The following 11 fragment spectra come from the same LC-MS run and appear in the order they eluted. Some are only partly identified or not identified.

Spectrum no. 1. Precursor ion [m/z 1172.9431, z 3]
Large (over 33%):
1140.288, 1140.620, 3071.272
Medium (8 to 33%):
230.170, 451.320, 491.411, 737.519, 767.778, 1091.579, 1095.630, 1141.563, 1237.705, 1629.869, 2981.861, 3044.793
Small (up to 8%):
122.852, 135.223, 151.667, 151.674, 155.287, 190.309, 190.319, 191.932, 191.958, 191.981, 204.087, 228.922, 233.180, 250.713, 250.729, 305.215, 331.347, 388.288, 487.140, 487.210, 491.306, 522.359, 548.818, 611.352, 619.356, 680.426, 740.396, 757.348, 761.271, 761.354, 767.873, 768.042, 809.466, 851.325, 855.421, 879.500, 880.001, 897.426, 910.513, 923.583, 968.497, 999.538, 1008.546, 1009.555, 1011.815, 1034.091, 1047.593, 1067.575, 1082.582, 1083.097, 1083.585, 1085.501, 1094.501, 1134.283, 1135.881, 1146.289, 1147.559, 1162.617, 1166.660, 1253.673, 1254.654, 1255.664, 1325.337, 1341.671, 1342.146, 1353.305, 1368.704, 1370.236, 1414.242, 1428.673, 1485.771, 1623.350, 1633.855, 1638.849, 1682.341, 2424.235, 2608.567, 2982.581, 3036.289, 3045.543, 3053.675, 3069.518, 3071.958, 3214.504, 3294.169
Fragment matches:
451.32  y1
522.36  y2
680.43  y4
809.47  y5
910.51  y6
1254.65  y10
879.50  y12++
1008.55  y14++
737.52  b1
923.58  b3
1095.63  b5
1166.66  b6
1237.71  b7
619.36  b7++
999.54  y14-H2O++
1091.58  y16-H3PO4++
1162.62  y18-H3PO4++
1341.67  y22-H3PO4++
1047.59  b12-H3PO4++
1083.10  b13-H3PO4++
1140.29  prec-H3PO4+++
305.22  tag ion
880.00  y12++ isotope
1140.62  prec-H3PO4+++ isotope
Possible peptides:
  [TMTpro]-K[TMTpro]GEGDAAPS[Phospho]EEK[TMTpro]AGSAETESAAK[TMTpro] [99%]

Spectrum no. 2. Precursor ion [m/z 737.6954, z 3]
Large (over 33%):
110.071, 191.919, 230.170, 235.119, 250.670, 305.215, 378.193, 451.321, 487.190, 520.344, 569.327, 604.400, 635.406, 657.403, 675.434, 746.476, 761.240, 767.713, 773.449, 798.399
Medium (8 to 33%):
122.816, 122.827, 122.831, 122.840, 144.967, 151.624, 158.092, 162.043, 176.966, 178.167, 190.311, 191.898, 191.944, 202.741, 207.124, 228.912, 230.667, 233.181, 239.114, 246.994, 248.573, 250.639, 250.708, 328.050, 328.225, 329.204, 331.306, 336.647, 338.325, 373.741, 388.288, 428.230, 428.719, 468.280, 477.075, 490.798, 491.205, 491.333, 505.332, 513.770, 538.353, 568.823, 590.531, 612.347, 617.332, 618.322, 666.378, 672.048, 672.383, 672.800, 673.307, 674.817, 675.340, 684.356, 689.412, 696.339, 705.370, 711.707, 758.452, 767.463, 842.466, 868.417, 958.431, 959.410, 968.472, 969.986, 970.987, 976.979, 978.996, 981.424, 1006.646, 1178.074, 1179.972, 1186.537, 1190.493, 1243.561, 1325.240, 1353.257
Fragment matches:
451.32  y1
618.32  y2
378.19  y3++
428.72  y4++
513.77  y6++
468.28  b1
798.40  b4
958.43  b5
520.34  y2-H3PO4
657.40  y3-H3PO4
329.20  y3-H3PO4++
758.45  y4-H3PO4
110.07  imm. H
305.22  tag ion
Possible peptides:
  [TMTpro]-YNTDC[Carbamidomethyl]VQGLTHS[Phospho]K[TMTpro] [95%]

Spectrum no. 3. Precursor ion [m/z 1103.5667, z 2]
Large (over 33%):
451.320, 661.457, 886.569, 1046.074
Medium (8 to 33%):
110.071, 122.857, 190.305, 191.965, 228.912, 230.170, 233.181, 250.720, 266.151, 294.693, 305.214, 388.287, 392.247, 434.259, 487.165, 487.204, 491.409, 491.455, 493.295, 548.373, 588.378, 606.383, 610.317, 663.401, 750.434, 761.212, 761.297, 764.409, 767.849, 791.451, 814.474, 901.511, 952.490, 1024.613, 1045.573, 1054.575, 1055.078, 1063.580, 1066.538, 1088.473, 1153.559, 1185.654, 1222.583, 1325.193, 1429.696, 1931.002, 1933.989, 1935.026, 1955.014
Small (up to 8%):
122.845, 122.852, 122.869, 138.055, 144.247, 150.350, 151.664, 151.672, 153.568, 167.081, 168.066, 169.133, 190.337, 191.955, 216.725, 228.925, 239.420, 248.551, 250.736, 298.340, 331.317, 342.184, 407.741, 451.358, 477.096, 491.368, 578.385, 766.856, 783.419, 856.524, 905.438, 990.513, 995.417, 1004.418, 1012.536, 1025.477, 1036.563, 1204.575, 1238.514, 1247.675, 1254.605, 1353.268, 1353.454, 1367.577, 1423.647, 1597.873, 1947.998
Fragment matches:
451.32  y1
661.46  y3
886.57  y5
392.25  b1
493.30  b2
606.38  b3
663.40  b4
750.43  b5
952.49  b7
1066.54  b8
1153.56  b9
1222.58  b10-H3PO4
578.39  a3
1054.58  prec-H3PO4++
305.21  tag ion
1055.08  prec-H3PO4++ isotope
Possible peptides:
  [TMTpro]-STIGSSDNSS[Phospho]PQPLK[TMTpro] [95%]

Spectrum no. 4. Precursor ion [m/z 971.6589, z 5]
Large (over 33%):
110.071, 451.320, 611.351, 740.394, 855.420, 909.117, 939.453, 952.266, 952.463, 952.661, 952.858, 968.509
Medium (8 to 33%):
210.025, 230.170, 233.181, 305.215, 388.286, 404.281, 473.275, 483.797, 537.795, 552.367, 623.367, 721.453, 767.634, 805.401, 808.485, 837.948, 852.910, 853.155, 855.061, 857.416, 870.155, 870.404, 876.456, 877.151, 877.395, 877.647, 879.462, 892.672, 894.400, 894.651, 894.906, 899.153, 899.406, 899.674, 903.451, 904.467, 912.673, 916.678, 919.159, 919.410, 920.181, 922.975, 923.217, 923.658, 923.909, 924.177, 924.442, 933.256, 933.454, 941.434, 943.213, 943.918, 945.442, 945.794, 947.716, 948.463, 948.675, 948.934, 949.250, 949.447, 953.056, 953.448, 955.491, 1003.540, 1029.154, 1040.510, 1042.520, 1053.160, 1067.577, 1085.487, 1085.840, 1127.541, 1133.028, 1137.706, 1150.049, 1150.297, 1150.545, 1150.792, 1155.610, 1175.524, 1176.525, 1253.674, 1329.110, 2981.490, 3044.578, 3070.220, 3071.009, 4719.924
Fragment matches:
451.32  y1
611.35  y2
740.39  y3
855.42  y4
968.51  y5
1067.58  y6
1253.67  y8
945.44  y13++
110.07  imm. H
305.22  tag ion
Possible peptides:
  [TMTpro]-T[Phospho]QSIYDDK[TMTpro]NHRESNSNQC[Carbamidomethyl]VY[Phospho]AAHNSVVIDEC[Carbamidomethyl]K[TMTpro] [25%]
  [TMTpro]-T[Phospho]QSIY[Phospho]DDK[TMTpro]NHRESNSNQC[Carbamidomethyl]VYAAHNSVVIDEC[Carbamidomethyl]K[TMTpro] [15%]
  [TMTpro]-T[Phospho]QS[Phospho]IYDDK[TMTpro]NHRESNSNQC[Carbamidomethyl]VYAAHNSVVIDEC[Carbamidomethyl]K[TMTpro] [15%]
  [TMTpro]-TQS[Phospho]IYDDK[TMTpro]NHRESNSNQC[Carbamidomethyl]VY[Phospho]AAHNSVVIDEC[Carbamidomethyl]K[TMTpro] [10%]
Too few site-determining ions to place the modification firmly.

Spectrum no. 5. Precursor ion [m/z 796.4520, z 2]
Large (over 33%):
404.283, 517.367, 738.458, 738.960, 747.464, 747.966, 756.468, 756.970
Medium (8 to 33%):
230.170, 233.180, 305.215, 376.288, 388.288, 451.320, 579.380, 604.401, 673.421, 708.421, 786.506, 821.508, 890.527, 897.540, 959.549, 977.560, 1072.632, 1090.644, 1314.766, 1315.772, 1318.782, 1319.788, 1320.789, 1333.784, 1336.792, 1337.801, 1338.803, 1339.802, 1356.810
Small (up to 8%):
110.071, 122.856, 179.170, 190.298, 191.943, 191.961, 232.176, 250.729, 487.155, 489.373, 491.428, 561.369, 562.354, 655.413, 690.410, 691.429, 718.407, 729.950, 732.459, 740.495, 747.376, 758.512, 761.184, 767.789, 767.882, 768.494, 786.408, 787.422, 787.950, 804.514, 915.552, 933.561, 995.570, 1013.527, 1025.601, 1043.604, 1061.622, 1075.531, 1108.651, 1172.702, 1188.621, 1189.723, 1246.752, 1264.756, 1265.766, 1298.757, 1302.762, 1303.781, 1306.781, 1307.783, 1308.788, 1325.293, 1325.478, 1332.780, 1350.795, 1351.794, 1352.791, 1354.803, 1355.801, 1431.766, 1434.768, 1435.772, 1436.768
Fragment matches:
451.32  y1
579.38  y2
708.42  y3
821.51  y4
1075.53  y6
1188.62  y7
404.28  b1
517.37  b2
604.40  b3
1013.53  b6
561.37  y2-H2O
562.35  y2-NH3
690.41  y3-H2O
890.53  y5-H3PO4
977.56  y6-H3PO4
1090.64  y7-H3PO4
673.42  b4-H3PO4
786.51  b5-H3PO4
915.55  b6-H3PO4
1043.60  b7-H3PO4
376.29  a1
489.37  a2
747.46  prec-H3PO4++
305.22  tag ion
747.97  prec-H3PO4++ isotope
Possible peptides:
  [TMTpro]-VISS[Phospho]IEQK[TMTpro] [90%]
  [TMTpro]-VLSS[Phospho]IEQK[TMTpro] [10%]
The I/L forms fit the peaks equally well.

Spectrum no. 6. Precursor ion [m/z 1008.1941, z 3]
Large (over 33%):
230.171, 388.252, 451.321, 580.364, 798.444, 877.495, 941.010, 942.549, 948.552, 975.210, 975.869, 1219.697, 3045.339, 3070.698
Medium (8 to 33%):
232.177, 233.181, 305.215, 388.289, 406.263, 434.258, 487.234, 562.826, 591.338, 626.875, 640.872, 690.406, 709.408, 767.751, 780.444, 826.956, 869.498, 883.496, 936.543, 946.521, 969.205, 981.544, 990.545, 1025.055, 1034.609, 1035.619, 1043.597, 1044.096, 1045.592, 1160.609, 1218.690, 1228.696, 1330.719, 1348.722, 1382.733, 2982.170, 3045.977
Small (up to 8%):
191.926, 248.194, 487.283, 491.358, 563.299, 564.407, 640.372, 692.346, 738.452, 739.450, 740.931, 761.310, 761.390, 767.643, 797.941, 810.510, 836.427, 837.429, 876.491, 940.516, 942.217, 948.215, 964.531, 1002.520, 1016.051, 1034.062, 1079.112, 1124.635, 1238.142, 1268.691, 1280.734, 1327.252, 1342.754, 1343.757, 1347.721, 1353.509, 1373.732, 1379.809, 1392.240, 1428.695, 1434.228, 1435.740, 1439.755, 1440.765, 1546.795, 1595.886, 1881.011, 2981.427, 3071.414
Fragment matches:
451.32  y1
580.36  y2
709.41  y3
780.44  y4
877.50  y5
1428.70  y10
434.26  b1
563.30  b2
692.35  b3
1124.64  b4
562.83  b4++
591.34  b5++
1280.73  b6
640.87  b6++
1379.81  b7
690.41  b7++
740.93  b8++
940.52  b12++
946.52  y6-H3PO4
1045.59  y7-H3PO4
1160.61  y8-H3PO4
1330.72  y10-H3PO4
981.54  b13-NH3++
406.26  a1
1002.52  prec-NH3+++
305.22  tag ion
Possible peptides:
  [TMTpro]-EEEK[TMTpro]GVVTNGLDVS[Phospho]PAEEK[TMTpro] [99%]

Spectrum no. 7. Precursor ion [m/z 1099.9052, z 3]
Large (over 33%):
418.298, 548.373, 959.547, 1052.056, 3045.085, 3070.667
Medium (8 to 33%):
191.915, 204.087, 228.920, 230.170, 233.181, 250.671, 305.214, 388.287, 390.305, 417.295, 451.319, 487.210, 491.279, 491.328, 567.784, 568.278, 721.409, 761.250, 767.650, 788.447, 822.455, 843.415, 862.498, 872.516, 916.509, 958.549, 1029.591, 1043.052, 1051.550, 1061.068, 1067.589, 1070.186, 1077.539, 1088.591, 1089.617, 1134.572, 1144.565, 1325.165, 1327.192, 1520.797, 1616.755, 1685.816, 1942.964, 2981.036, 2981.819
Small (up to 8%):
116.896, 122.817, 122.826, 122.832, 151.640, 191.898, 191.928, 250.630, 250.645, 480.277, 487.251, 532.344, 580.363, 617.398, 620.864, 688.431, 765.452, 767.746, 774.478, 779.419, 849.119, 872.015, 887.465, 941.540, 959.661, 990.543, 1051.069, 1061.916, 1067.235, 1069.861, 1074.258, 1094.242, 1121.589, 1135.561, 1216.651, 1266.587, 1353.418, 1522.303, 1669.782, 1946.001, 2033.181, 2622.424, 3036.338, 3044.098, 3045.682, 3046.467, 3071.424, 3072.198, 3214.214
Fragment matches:
451.32  y1
548.37  y2
532.34  b2
1077.54  b7
1134.57  b8
617.40  y3-H3PO4
688.43  y4-H3PO4
1094.24  prec-NH3+++
305.21  tag ion
Possible peptides:
  [TMTpro]-QVDTEEAGMVTAATASNVK[TMTpro]AS[Phospho]PK[TMTpro] [85%]

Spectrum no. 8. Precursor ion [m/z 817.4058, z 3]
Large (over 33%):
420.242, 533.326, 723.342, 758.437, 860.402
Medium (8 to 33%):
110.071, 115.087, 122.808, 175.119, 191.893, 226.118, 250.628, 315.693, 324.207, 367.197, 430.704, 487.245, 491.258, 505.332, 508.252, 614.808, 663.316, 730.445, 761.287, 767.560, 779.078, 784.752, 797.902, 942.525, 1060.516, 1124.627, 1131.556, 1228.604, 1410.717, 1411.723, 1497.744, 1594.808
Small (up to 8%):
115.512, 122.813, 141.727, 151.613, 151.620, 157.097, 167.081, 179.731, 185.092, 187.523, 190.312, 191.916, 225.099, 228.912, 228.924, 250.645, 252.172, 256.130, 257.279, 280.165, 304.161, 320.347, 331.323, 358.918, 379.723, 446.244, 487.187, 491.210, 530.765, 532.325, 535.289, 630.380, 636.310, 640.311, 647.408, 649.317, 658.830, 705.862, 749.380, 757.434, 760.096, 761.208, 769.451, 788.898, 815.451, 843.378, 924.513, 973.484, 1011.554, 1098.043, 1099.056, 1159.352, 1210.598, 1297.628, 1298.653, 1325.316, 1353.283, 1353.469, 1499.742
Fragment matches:
175.12  y1
304.16  y2
226.12  y3++
508.25  y4
636.31  y5
723.34  y6
860.40  y7
430.70  y7++
973.48  y8
487.25  y8++
1060.52  y9
530.77  y9++
1131.56  y10
1228.60  y11
614.81  y11++
420.24  b1
533.33  b2
630.38  b3
758.44  b4
942.53  b6
843.38  y7-NH3
1210.60  y11-H2O
1297.63  y12-H3PO4
649.32  y12-H3PO4++
1410.72  y13-H3PO4
705.86  y13-H3PO4++
1497.74  y14-H3PO4
749.38  y14-H3PO4++
1594.81  y15-H3PO4
797.90  y15-H3PO4++
924.51  b6-H2O
1124.63  b8-H3PO4
815.45  b13-H3PO4++
505.33  a2
730.45  a4
784.75  prec-H3PO4+++
157.10  internal PS-CO
167.08  internal PS-H2O
185.09  internal PS
225.10  internal HS
256.13  internal PAS
110.07  imm. H
1411.72  y13-H3PO4 isotope
Possible peptides:
  [TMTpro]-DLPQPSLS[Phospho]PASLHSQGFER [99%]

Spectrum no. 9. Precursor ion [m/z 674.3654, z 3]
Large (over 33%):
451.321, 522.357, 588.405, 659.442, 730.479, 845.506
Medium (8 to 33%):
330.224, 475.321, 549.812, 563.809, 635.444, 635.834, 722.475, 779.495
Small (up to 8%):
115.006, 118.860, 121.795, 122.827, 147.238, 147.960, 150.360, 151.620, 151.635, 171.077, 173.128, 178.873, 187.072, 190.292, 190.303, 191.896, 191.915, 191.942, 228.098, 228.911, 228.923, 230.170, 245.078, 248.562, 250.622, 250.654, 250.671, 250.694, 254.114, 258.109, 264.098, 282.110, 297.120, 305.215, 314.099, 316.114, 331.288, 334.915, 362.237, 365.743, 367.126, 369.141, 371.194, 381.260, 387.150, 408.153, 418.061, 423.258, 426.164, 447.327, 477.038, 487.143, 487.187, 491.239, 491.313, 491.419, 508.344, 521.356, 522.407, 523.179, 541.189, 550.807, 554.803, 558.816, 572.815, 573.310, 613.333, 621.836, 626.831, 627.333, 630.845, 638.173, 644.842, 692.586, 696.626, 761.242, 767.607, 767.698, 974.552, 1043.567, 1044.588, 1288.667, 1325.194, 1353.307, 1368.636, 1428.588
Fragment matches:
451.32  y1
522.36  y2
635.44  y3
722.48  y4
779.50  y5
362.24  b1
475.32  b2
588.41  b3
659.44  b4
730.48  b5
845.51  b6
974.55  b7
1043.57  b8-H3PO4
1288.67  b11-H3PO4
1368.64  b11-H2O
447.33  a2
187.07  internal AD
245.08  internal DE
258.11  internal AAD
316.11  internal ADE
371.19  internal LAAD
387.15  internal AADE
305.22  tag ion
Possible peptides:
  [TMTpro]-GILAADES[Phospho]TGSIAK[TMTpro] [90%]
  [TMTpro]-GILAADEST[Phospho]GSIAK[TMTpro] [5%]
Too few site-determining ions to place the modification firmly.

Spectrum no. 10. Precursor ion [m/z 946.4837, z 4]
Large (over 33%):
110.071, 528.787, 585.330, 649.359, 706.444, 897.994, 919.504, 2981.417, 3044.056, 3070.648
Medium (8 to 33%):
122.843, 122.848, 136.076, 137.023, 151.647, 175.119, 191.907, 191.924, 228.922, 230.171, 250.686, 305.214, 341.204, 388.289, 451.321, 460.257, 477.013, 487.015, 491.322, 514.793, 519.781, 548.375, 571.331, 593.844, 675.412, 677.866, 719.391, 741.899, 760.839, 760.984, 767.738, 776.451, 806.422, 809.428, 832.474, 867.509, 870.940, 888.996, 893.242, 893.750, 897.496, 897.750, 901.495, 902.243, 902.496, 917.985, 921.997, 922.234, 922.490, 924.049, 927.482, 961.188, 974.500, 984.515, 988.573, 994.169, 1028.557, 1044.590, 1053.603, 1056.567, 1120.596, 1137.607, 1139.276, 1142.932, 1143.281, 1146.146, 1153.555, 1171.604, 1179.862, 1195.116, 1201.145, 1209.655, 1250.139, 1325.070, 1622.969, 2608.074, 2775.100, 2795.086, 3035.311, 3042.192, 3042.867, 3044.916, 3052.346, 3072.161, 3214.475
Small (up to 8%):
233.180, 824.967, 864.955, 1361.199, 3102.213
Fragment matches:
451.32  y1
706.44  y4
719.39  b4
832.47  b5
919.50  b6
1056.57  b7
528.79  b7++
585.33  b8++
649.36  b9++
677.87  b10++
741.90  b11++
806.42  b12++
870.94  b13++
927.48  b14++
776.45  y9-H3PO4++
901.50  b6-H2O
519.78  b7-H2O++
922.00  prec-H3PO4++++
110.07  imm. H
305.21  tag ion
Possible peptides:
  [TMTpro]-EGLDISHLQGQEELLS[Phospho]SQEK[TMTpro]S[Phospho]PGTK[TMTpro] [60%]
  [TMTpro]-EGLDISHLQGQEELLS[Phospho]S[Phospho]QEK[TMTpro]SPGTK[TMTpro] [30%]
  [TMTpro]-EGLDISHLQGQEELLSS[Phospho]QEK[TMTpro]S[Phospho]PGTK[TMTpro] [5%]
Too few site-determining ions to place the modification firmly.

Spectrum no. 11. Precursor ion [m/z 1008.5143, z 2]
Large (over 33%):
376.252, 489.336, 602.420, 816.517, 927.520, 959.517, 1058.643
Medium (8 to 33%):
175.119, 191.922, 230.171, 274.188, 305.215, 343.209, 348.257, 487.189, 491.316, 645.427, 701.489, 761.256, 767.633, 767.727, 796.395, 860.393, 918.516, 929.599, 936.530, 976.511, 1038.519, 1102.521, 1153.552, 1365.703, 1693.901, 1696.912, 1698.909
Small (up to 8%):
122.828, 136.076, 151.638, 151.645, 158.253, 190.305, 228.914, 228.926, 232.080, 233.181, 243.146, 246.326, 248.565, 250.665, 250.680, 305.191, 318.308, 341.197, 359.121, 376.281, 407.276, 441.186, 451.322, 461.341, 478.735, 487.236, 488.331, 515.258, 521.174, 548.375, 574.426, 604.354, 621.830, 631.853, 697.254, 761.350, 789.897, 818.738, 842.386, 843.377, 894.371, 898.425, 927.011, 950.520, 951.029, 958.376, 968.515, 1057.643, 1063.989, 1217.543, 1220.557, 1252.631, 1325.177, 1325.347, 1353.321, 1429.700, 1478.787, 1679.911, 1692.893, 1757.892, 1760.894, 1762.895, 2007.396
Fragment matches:
175.12  y1
274.19  y2
441.19  y3
958.38  y8
376.25  b1
489.34  b2
602.42  b3
701.49  b4
816.52  b5
929.60  b6
1058.64  b7
343.21  y3-H3PO4
860.39  y8-H3PO4
894.37  y8-CH4SO
1102.52  y10-H3PO4
1217.54  y11-H3PO4
1429.70  y13-H3PO4
348.26  a1
461.34  a2
574.43  a3
959.52  prec-H3PO4++
976.51  prec-CH4SO++
305.22  tag ion
Possible peptides:
  [TMTpro]-AILVDLEPGTM[Oxidation]DS[Phospho]VR [99%]

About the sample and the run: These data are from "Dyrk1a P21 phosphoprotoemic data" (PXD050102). The sample was prepared from Mus musculus. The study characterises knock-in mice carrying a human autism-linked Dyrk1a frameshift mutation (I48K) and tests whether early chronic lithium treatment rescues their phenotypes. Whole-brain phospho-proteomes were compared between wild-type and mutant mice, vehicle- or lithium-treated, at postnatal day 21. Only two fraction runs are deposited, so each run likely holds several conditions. The sample: material: whole brain; time: postnatal day 21; extract: phosphopeptide immunoaffinity enrichment. Digestion was done with trypsin. The spectra come from Orbitrap Fusion, and fragmentation was by HCD.